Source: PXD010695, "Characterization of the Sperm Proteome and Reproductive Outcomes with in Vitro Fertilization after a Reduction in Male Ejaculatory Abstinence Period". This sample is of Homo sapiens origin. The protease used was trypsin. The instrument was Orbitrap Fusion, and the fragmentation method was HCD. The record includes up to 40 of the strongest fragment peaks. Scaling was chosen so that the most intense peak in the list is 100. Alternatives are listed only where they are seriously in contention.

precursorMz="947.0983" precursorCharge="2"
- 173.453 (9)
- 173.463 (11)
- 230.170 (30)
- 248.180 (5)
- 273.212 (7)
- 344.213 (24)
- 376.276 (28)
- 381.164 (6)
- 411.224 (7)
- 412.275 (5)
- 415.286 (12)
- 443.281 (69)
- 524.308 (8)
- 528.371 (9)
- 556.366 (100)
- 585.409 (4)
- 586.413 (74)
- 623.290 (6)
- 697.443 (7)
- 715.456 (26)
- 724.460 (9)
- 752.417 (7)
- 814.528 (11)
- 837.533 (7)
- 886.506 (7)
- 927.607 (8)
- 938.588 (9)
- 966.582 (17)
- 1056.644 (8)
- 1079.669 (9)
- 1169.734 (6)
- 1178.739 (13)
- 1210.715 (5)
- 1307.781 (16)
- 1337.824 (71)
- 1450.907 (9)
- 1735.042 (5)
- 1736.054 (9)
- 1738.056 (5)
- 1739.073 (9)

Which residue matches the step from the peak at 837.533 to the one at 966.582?
Between the peaks lies a gap of 129.049, matching glutamate (E), for which the residue mass is 129.043.

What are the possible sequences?
  [TMT6plex]-NVIPALELVEPIK[TMT6plex] (prob. 99%)

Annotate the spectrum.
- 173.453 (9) none
- 173.463 (11) none
- 230.170 (30) tag ion
- 248.180 (5) none
- 273.212 (7) none
- 344.213 (24) b1
- 376.276 (28) y1
- 381.164 (6) none
- 411.224 (7) internal PALE
- 412.275 (5) none
- 415.286 (12) a2
- 443.281 (69) b2
- 524.308 (8) internal PALEL
- 528.371 (9) a3
- 556.366 (100) b3
- 585.409 (4) none
- 586.413 (74) y3
- 623.290 (6) none
- 697.443 (7) y4-H2O
- 715.456 (26) y4
- 724.460 (9) b5
- 752.417 (7) none
- 814.528 (11) y5
- 837.533 (7) b6
- 886.506 (7) none
- 927.607 (8) y6
- 938.588 (9) prec-NH3^2
- 966.582 (17) b7
- 1056.644 (8) y7
- 1079.669 (9) b8
- 1169.734 (6) y8
- 1178.739 (13) b9
- 1210.715 (5) none
- 1307.781 (16) b10
- 1337.824 (71) y10
- 1450.907 (9) y11
- 1735.042 (5) none
- 1736.054 (9) none
- 1738.056 (5) none
- 1739.073 (9) none

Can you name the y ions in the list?
y1, y3, y4, y5, y6, y7, y8, y10 and y11.